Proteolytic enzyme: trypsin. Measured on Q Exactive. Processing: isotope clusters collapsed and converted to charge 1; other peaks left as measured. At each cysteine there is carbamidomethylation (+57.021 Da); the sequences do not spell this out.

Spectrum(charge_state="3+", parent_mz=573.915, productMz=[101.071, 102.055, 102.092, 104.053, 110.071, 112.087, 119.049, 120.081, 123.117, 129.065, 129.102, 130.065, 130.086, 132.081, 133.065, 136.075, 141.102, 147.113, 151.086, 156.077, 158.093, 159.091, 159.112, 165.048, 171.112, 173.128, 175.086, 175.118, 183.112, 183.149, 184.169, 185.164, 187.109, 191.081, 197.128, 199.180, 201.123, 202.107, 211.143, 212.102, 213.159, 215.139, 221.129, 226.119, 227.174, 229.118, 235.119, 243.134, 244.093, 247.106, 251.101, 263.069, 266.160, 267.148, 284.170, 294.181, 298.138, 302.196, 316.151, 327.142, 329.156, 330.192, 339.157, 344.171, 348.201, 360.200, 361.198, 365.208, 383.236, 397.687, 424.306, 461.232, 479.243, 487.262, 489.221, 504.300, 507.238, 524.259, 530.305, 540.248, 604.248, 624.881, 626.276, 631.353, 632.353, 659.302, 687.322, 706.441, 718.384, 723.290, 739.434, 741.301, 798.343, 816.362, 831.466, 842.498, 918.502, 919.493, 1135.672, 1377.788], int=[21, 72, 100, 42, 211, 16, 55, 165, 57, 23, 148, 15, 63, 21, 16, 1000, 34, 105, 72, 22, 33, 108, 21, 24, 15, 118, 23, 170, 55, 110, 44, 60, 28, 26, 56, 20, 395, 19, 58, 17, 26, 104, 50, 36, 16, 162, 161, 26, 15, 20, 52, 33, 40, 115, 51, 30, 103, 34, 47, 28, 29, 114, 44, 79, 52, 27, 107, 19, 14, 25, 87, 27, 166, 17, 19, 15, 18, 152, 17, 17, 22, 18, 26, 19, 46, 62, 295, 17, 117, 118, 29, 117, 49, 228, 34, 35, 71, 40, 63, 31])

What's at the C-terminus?
Arginine, symbol R.

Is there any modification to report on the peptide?
Yes, report oxidation on M5.

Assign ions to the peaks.
102.055 (imm E), 104.053 (imm M), 110.071 (imm H), 112.087 (imm R-NH3), 136.075 (imm Y), 158.093 (y1-NH3), 159.091 (imm W), 175.118 (y1), 183.149 (PL-CO internal), 211.143 (PL internal), 235.119 (b2), 263.069 (M(ox)D internal), 330.192 (b3-H2O), 344.171 (y4 2+), 348.201 (b3), 361.198 (y2), 461.232 (b4-H2O), 479.243 (b4), 489.221 (PLMM(ox) internal), 507.238 (y3-NH3), 524.259 (y3), 604.248 (PLMM(ox)D internal), 626.276 (b5), 687.322 (y4), 723.290 (b6-H2O), 741.301 (b6), 798.343 (y5-H2O), 816.362 (y5)

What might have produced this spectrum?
{"HPLMM(ox)DYEYYWR": "98%"}

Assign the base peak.
m/z 136.075 is labelled imm Y, which refers to the immonium ion of tyrosine.